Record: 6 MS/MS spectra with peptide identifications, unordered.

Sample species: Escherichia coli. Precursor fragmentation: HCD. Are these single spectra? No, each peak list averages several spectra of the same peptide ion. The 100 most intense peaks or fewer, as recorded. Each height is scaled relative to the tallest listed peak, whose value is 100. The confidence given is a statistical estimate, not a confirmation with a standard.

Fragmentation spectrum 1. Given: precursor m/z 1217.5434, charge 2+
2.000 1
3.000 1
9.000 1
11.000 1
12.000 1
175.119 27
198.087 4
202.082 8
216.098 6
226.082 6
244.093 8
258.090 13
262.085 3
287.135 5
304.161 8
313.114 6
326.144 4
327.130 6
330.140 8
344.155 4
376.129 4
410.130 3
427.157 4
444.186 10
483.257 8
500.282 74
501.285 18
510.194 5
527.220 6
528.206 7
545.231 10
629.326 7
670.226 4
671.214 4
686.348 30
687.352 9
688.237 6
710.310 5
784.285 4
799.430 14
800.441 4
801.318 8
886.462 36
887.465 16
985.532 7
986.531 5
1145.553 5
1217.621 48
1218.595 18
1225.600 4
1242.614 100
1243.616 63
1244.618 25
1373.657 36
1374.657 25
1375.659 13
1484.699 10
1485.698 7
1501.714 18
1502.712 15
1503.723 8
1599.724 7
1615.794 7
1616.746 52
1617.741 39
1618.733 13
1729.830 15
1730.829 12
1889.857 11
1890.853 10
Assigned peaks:
y1 175.119
NT-H2O internal 198.087
b2 202.082
NT internal 216.098
N(deam)Q internal 244.093
PC(cam) internal 258.090
TC(cam) internal 262.085
y2-NH3 287.135
y2 304.161
b3-NH3 313.114
QNT-H2O internal 326.144
b3 330.140
QNT internal 344.155
NTC(cam) internal 376.129
b4-NH3 427.157
b4 444.186
y4-NH3 483.257
y4 500.282
y4 13C 501.285
b5-H2O 527.220
b5-NH3 528.206
b5 545.231
y5 629.326
y6 686.348
y6 13C 687.352
b6-NH3 688.237
y7 799.430
y7 13C 800.441
b7-NH3 801.318
y8 886.462
y8 13C 887.465
y9 985.532
y9 13C 986.531
y10 1145.553
y11 1242.614
y11 13C 1243.616
y11 13C2 1244.618
y12 1373.657
y12 13C 1374.657
y12 13C2 1375.659
y13-NH3 1484.699
y13-NH3 13C 1485.698
y13 1501.714
y13 13C 1502.712
y13 13C2 1503.723
y14-NH3 1599.724
y14 1616.746
y14 13C 1617.741
y14 13C2 1618.733
y15 1729.830
y15 13C 1730.829
y16 1889.857
y16 13C 1890.853
Match: SNQNTC(cam)IN(deam)QMPC(cam)VSLGEPVER
P(correct): 99%
Elemental formula: C97H160N30O37S3
Calculated monoisotopic mass: 2433.0723 Da
From protein: DNA-directed RNA polymerase subunit beta (rpoB, P0A8V2)

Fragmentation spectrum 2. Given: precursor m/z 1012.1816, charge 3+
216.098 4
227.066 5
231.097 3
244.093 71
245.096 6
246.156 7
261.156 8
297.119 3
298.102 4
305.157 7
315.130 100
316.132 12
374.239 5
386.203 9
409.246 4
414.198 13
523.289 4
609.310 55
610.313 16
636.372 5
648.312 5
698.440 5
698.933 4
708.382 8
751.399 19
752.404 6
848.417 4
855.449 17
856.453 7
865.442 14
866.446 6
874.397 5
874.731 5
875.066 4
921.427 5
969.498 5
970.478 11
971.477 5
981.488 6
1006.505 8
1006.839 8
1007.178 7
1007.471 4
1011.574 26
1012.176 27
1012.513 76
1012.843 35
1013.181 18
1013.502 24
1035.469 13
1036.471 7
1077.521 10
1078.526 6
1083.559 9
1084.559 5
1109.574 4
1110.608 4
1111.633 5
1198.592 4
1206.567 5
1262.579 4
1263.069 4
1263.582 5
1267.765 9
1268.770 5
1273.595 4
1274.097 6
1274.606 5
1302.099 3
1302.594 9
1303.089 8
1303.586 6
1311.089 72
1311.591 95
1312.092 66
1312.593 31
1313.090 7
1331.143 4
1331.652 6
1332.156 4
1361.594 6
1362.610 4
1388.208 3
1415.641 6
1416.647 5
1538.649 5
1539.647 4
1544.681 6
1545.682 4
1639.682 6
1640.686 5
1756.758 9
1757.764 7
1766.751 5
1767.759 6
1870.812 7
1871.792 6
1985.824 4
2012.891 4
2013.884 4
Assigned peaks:
y2 261.156
y3 374.239
b6 648.312
y12 2+ 698.440
y12 2+ 13C 698.933
b8 921.427
parent-NH3 3+ 1006.505
parent-NH3 3+ 13C 1006.839
parent-NH3 3+ 13C2 1007.178
a9 1007.471
parent 3+ 1012.176
parent 3+ 13C 1012.513
parent 3+ 13C2 1012.843
parent 3+ 13C3 1013.181
b9 1035.469
b9 13C 1036.471
y11 1267.765
y11 13C 1268.770
b23 2+ 1331.143
b23 2+ 13C 1331.652
b23 2+ 13C2 1332.156
b12 1361.594
b12 13C 1362.610
b14 1639.682
b14 13C 1640.686
b15 1767.759
Match: RFGATDC(cam)INPNDYDKPIKDVLLDINK
P(correct): 90%
Elemental formula: C133H212N36O43S
Calculated monoisotopic mass: 3033.5230 Da
From protein: S-(hydroxymethyl)glutathione dehydrogenase (frmA, P25437)

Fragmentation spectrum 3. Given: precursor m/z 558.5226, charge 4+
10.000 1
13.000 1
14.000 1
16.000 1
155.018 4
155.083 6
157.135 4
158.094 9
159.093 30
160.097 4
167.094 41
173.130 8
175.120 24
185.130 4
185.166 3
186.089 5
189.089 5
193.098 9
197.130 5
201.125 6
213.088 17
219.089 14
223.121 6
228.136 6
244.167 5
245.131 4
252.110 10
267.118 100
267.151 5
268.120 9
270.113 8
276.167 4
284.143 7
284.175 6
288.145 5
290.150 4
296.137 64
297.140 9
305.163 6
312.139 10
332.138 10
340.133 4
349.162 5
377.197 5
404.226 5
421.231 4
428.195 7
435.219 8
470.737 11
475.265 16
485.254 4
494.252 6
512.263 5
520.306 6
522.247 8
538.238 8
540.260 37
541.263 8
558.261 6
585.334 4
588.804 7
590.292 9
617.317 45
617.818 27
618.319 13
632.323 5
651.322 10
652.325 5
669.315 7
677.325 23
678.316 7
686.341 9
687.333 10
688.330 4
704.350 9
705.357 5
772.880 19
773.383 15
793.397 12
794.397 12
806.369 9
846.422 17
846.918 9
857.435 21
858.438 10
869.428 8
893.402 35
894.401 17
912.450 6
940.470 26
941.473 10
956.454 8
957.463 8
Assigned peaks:
y1-NH3 158.094
y1 175.120
y2 276.167
FAA internal 290.150
y3 404.226
b7 2+ 435.219
b8 2+ 470.737
y4 475.265
b4 538.238
y5 590.292
b5 651.322
b5 13C 652.325
y6 677.325
b13-H2O 2+ 704.350
y7 806.369
b7 869.428
y8 893.402
y8 13C 894.401
b8 940.470
b8 13C 941.473
Match: RHDEIFAAIN(deam)AVSESDAQTR
P(correct): 99%
Elemental formula: C93H147N29O35
Calculated monoisotopic mass: 2230.0614 Da
From protein: Esterase YbfF (ybfF, P75736)

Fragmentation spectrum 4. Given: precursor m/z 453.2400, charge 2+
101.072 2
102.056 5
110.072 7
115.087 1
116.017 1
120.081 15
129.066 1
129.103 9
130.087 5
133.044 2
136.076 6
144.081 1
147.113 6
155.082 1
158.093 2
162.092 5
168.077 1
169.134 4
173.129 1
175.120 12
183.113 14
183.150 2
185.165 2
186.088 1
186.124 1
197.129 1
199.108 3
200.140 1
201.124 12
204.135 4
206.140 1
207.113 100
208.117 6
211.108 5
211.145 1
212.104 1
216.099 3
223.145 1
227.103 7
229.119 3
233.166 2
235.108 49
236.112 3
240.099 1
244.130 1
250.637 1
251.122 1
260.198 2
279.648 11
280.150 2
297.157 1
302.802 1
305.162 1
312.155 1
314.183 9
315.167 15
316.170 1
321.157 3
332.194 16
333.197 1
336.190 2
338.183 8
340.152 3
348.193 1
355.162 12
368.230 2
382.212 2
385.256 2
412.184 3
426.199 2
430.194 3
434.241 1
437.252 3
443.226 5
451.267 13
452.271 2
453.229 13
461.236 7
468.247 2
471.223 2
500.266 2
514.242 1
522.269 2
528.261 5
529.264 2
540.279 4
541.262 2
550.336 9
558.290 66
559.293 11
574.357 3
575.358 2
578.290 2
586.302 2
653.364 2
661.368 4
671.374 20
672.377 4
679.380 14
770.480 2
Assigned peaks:
imm Q 101.072
imm E 102.056
imm F 120.081
y1-H2O 129.103
y1-NH3 130.087
y1 147.113
QG-CO internal 158.093
LP-CO internal 183.150
QG internal 186.088
y2-H2O 186.124
PE-CO internal 199.108
y2 204.135
a2 207.113
a2 13C 208.117
LP internal 211.145
PE internal 227.103
b2 235.108
b2 13C 236.112
y5 2+ 279.648
y5 2+ 13C 280.150
y3-H2O 314.183
y3-NH3 315.167
y3-NH3 13C 316.170
y3 332.194
y3 13C 333.197
y6 2+ 336.190
b3 348.193
PEQ internal 355.162
PEQG internal 412.184
y4-H2O 443.226
y4 461.236
LPEQ internal 468.247
y5-H2O 540.279
y5-NH3 541.262
y5 558.290
y5 13C 559.293
y6-H2O 653.364
y6 671.374
y6 13C 672.377
Match: SFLPEQGK
P(correct): 99%
Elemental formula: C41H64N10O13
Calculated monoisotopic mass: 904.4654 Da

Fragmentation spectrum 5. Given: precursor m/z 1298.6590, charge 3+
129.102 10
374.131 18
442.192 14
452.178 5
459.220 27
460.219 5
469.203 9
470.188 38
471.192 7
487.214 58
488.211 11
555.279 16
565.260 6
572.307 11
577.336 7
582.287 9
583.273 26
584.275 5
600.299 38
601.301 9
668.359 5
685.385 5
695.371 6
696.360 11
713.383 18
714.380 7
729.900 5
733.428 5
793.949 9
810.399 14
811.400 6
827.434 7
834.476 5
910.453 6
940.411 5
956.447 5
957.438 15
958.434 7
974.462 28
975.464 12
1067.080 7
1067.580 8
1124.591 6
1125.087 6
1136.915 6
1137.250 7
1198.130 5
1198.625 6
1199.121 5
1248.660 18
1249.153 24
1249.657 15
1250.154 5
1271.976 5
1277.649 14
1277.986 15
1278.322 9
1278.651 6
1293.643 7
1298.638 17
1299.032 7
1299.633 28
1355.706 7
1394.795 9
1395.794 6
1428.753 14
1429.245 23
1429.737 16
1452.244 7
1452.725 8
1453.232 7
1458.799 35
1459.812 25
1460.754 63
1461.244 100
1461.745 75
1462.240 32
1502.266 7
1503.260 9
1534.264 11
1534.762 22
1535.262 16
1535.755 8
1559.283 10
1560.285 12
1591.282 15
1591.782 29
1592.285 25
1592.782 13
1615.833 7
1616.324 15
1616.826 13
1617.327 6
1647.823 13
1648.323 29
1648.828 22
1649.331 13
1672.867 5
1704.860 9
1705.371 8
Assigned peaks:
y1-H2O 129.102
b4 374.131
a5 459.220
a5 13C 460.219
b5-H2O 469.203
b5-NH3 470.188
b5-NH3 13C 471.192
b5 487.214
b5 13C 488.211
a6 572.307
y5 577.336
b6-H2O 582.287
b6-NH3 583.273
b6-NH3 13C 584.275
b6 600.299
b6 13C 601.301
a7 685.385
b7-H2O 695.371
b7-NH3 696.360
b7 713.383
b7 13C 714.380
y15 2+ 729.900
y7 733.428
y16 2+ 793.949
b8-NH3 810.399
b8-NH3 13C 811.400
b8 827.434
y8 834.476
b9-CH4SO 910.453
b9-H2O 956.447
b9-NH3 957.438
b9-NH3 13C 958.434
b9 974.462
b9 13C 975.464
y22 2+ 1067.080
y22 2+ 13C 1067.580
y23 2+ 1124.591
y23 2+ 13C 1125.087
y24 2+ 1198.130
y24 2+ 13C 1198.625
y24 2+ 13C2 1199.121
y25 2+ 1248.660
y25 2+ 13C 1249.153
y25 2+ 13C2 1249.657
y25 2+ 13C3 1250.154
b25-H2O 2+ 1293.643
y15-CH4SO 1394.795
y15-CH4SO 13C 1395.794
y29-CH4SO 2+ 1428.753
y29-CH4SO 2+ 13C 1429.245
y29-CH4SO 2+ 13C2 1429.737
y29-NH3 2+ 1452.244
y29-NH3 2+ 13C 1452.725
y29-NH3 2+ 13C2 1453.232
y15 1458.799
y15 13C 1459.812
y29 2+ 1460.754
y29 2+ 13C 1461.244
y29 2+ 13C2 1461.745
y29 2+ 13C3 1462.240
y30-CH4SO 2+ 1502.266
y30 2+ 1534.264
y30 2+ 13C 1534.762
y30 2+ 13C2 1535.262
y30 2+ 13C3 1535.755
y31-CH4SO 2+ 1559.283
y31 2+ 1591.282
y31 2+ 13C 1591.782
y31 2+ 13C2 1592.285
y31 2+ 13C3 1592.782
y32-CH4SO 2+ 1615.833
y32-CH4SO 2+ 13C 1616.324
y32-CH4SO 2+ 13C2 1616.826
y32-CH4SO 2+ 13C3 1617.327
y32 2+ 1647.823
y32 2+ 13C 1648.323
y32 2+ 13C2 1648.828
y32 2+ 13C3 1649.331
Match: SGDNIILNM(ox)PNNVTFDSSSATLKPAGANTLTGVAM(ox)VLK
P(correct): 90%
Elemental formula: C166H277N45O58S2
Calculated monoisotopic mass: 3892.9551 Da
From protein: Probable lipoprotein YiaD (yiaD, P37665)

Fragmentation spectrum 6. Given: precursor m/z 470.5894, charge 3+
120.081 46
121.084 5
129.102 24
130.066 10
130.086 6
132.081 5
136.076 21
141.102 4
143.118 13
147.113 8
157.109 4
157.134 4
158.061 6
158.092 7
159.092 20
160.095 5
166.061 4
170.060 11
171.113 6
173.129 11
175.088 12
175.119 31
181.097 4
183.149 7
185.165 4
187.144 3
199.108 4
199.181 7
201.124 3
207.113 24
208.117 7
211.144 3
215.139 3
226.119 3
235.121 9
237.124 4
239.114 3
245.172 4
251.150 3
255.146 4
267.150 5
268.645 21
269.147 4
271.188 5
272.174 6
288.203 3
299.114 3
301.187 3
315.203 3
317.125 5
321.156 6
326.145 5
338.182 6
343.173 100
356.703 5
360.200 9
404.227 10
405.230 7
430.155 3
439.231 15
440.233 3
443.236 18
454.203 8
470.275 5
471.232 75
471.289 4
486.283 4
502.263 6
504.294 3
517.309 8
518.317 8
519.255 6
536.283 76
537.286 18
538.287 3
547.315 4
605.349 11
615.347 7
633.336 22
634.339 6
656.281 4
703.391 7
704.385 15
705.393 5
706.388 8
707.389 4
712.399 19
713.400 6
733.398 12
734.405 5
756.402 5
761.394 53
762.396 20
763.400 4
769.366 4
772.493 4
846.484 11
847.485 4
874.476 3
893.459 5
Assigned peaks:
imm F 120.081
imm F 13C 121.084
imm Y 136.076
y1-H2O 157.109
y1-NH3 158.092
y1 175.119
y4 2+ 268.645
y4 2+ 13C 269.147
y2-NH3 321.156
y2 338.182
y3 439.231
y3 13C 440.233
b4 504.294
y4-NH3 519.255
y4 536.283
y4 13C 537.286
y4 13C2 538.287
a5 605.349
b5 633.336
b5 13C 634.339
y6 706.388
y6 13C 707.389
a7 733.398
a7 13C 734.405
b7 761.394
b7 13C 762.396
b7 13C2 763.400
a8 846.484
a8 13C 847.485
b8 874.476
Match: RLFSEAGLPTYR
P(correct): 99%
Elemental formula: C64H100N18O18
Calculated monoisotopic mass: 1408.7463 Da
From protein: Peptidyl-lysine N-acetyltransferase PatZ (patZ, P76594)